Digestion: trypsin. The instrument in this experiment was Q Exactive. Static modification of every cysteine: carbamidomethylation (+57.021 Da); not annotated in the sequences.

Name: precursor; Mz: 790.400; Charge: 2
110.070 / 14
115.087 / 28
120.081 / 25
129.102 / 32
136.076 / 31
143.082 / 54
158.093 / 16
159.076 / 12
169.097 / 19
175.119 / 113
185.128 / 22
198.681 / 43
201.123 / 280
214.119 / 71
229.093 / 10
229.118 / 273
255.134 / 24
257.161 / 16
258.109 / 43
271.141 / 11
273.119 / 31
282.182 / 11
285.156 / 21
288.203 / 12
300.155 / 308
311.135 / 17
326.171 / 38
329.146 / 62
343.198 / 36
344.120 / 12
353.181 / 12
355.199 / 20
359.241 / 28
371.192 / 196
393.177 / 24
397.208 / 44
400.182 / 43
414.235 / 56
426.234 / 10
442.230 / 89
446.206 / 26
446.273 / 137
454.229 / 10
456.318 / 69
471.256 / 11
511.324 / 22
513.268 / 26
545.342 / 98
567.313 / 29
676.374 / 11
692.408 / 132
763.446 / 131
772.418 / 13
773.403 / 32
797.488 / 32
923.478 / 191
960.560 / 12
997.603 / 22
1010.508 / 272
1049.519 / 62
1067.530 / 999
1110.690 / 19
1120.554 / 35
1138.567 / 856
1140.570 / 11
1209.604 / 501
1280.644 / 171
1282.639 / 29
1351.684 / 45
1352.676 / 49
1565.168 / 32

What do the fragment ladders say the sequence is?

Precursor m/z = 790.400, charge = 2+, neutral mass = 1578.785 Da.

y series, C-terminal end first, starting from the mass of water plus a proton (19.018):
y1 175.119: +156.101 = R
y2 288.203: +113.084 = L/I
y3 359.241: +71.038 = A
y4 446.273: +87.032 = S
y5 545.342: +99.069 = V
y6 692.408: +147.066 = F
y7 763.446: +71.038 = A
y8 923.478: +160.032 = C(+57.02)
y9 1010.508: +87.030 = S
y10 1067.530: +57.022 = G
y11 1138.567: +71.037 = A
y12 1209.604: +71.037 = A
y13 1280.644: +71.040 = A
y14 1351.684: +71.040 = A
From the final y ion to the whole peptide (MH+): 228.11 = a gap, perhaps D + L/I, or E + V, or M + P

The b ladder begins at 1.007 (a proton) and is read from the N-terminus:
b2 229.118: +228.111 = a gap, perhaps D + L/I, or E + V, or M + P
b3 300.155: +71.037 = A
b4 371.192: +71.037 = A
b5 442.230: +71.038 = A
b6 513.268: +71.038 = A

Combined: <gap 228.111>AAAAGSCAFVSALR. These steps give only the mass of each gap. Any L could be I.

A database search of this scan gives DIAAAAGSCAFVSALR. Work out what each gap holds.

228.111 = DI (calculated 228.111)
The whole peptide comes to 1578.782 Da, against 1578.785 measured.

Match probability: 99%
Explained peaks: 175.12 y1 | 288.20 y2 | 359.24 y3 | 446.27 y4 | 545.34 y5 | 692.41 y6 | 763.45 y7 | 923.48 y8 | 1010.51 y9 | 1067.53 y10 | 1138.57 y11 | 1209.60 y12 | 1280.64 y13 | 1351.68 y14 | 229.12 b2 | 300.16 b3 | 371.19 b4 | 442.23 b5 | 513.27 b6 | 158.09 y1-NH3 | 1049.52 y10-H2O | 1120.55 y11-H2O | 353.18 b4-H2O | 201.12 a2 | 343.20 a4 | 414.24 a5 | 115.09 AA-CO internal | 143.08 AA internal | 159.08 SA internal | 185.13 IA internal | 214.12 AAA internal | 271.14 AAAG internal | 285.16 AAAA internal | 120.08 immonium F | 1352.68 y14 iso1